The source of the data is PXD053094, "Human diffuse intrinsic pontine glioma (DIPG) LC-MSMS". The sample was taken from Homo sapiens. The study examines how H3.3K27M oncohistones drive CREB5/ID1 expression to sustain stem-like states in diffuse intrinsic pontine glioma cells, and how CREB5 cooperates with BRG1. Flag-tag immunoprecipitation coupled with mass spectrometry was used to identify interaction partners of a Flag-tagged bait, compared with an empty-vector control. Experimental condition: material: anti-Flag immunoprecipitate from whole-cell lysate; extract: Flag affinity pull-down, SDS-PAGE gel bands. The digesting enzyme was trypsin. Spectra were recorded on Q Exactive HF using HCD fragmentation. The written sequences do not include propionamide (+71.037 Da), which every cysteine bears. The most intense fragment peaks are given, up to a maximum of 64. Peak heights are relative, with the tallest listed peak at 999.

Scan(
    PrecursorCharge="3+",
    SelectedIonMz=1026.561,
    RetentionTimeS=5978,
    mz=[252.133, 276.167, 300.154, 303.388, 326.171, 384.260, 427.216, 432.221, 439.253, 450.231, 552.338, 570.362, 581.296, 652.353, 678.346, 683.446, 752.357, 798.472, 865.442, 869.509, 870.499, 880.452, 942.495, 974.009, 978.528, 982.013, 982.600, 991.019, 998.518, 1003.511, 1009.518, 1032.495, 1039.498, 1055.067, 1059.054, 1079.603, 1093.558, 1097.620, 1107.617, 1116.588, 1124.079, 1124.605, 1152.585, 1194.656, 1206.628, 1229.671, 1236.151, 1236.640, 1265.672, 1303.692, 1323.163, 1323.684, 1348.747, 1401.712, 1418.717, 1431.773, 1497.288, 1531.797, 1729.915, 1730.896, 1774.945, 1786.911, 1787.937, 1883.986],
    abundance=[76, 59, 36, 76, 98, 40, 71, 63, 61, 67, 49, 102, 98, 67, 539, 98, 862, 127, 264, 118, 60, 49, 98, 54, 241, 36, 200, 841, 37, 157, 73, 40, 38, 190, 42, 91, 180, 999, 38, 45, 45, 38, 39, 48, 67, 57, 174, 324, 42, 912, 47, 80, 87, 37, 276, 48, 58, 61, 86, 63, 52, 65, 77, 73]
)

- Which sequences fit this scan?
  KLAASVLDALDPPGPTLDPLDLLPYSETR
Certainty: high
Alternatives: nothing close

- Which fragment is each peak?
  276.167,y(2)
752.357,y(6)
865.442,y(7)
978.528,y(8)
1093.558,y(9)
1206.628,y(10)
1303.692,y(11)
652.353,y(11)^2+
1418.717,y(12)
1531.797,y(13)
1729.915,y(15)
1786.911,y(16)
1883.986,y(17)
942.495,y(17)^2+
991.019,y(18)^2+
384.260,b(4)
570.362,b(6)
683.446,b(7)
798.472,b(8)
869.509,b(9)
982.600,b(10)
1097.620,b(11)
1348.747,b(14)
1774.945,b(18)
982.013,y(18)-H2O^2+
1079.603,b(11)-H2O
252.133,int. PPG
300.154,int. LDA
326.171,int. LDP
427.216,int. PTLD
439.253,int. LDPL
552.338,int. PLDLL
581.296,int. PGPTLD

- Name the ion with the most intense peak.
  Ion: b(11). m/z: 1097.620. Corresponds to the first 11 residues (KLAASVLDALD), charge 1+.

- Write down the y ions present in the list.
  y2, y6, y7, y8, y9, y10, y11, y12, y13, y15, y16, y17 and y18.

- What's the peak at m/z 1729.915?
  m/z 1729.915 is assigned as y(15), that is, the last 15 residues (PTLDPLDLLPYSETR), charge 1+.

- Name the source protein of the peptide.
  Zinc finger CCCH domain-containing protein 7B (ZC3H7B, Q9UGR2), residues 330 to 358.